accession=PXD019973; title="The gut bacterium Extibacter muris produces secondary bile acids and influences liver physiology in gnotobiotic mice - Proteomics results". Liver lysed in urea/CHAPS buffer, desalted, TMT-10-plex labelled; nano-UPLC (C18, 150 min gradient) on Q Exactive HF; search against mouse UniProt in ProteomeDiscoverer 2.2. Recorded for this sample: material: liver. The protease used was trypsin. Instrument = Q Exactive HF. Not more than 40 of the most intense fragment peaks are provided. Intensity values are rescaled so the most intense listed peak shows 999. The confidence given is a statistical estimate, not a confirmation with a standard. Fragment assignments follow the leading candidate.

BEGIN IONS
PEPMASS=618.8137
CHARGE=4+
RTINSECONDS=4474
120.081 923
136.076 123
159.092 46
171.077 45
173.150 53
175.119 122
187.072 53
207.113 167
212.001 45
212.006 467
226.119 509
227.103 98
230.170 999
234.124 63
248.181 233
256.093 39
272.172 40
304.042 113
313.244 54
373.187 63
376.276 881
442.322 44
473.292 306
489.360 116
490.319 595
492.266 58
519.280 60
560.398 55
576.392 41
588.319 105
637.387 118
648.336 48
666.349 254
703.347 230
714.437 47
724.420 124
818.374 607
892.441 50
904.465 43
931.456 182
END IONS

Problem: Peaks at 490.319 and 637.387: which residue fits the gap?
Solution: Taking the difference yields 147.068, in agreement with phenylalanine (F), residue mass 147.068.

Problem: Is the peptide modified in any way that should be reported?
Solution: Yes, specifically a TMT 6/10/11-plex tag on K2 and a TMT 6/10/11-plex tag on K18.

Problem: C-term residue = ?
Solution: Lysine (K)

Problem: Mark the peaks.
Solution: 376.276 -> y1, 490.319 -> y2, 637.387 -> y3, 724.420 -> y4, 473.292 -> b2, 588.319 -> b3, 703.347 -> b4, 818.374 -> b5, 931.456 -> b6, 187.072 -> GE internal, 226.119 -> PQ internal, 373.187 -> PQF internal, 120.081 -> imm F, 230.170 -> whole tag

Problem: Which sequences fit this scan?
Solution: {"DK[+229.1629]DDDLPQFTSAGESFNK[+229.1629]": "99%"}

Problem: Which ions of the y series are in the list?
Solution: y1, y2, y3 and y4.